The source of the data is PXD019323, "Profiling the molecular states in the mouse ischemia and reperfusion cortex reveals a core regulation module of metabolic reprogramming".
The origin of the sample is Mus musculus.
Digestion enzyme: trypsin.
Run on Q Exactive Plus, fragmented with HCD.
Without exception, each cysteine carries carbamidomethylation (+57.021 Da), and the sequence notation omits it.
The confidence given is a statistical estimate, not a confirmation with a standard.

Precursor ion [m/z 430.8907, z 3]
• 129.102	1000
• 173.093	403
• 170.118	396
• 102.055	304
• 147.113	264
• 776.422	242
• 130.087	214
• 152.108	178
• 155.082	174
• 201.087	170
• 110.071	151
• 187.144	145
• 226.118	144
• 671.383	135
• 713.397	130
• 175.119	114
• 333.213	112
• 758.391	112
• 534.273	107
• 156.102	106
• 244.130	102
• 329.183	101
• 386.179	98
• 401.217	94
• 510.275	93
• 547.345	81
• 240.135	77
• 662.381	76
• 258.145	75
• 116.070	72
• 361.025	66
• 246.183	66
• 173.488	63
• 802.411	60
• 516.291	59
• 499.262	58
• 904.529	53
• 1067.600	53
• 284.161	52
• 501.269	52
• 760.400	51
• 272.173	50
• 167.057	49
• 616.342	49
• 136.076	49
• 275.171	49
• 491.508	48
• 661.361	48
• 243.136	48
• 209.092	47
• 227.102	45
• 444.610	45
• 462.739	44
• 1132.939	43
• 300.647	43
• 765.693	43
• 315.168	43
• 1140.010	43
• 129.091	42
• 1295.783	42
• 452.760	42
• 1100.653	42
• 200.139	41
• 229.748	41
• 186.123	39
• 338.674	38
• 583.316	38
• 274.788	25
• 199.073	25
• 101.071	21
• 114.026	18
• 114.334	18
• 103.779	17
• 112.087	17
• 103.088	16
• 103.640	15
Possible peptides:
1. AEADKNDK(hib)SVK | 0.90
Formula: C53H91N15O22
Monoisotopic mass: 1289.6463 Da
Share of listed intensity explained: 44%
Bonds covered: 9 of 10
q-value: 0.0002
Peak assignments: {"147.113": "y(1)", "246.183": "y(2)", "333.213": "y(3)", "547.345": "y(4)", "662.381": "y(5)", "776.422": "y(6)", "452.760": "y(7)++", "510.275": "y(8)++", "201.087": "b(2)", "129.102": "y(1)-H2O", "130.087": "y(1)-NH3", "501.269": "y(8)-H2O++", "173.093": "a(2)", "244.130": "a(3)", "315.168": "internal ADK", "102.055": "imm. E"}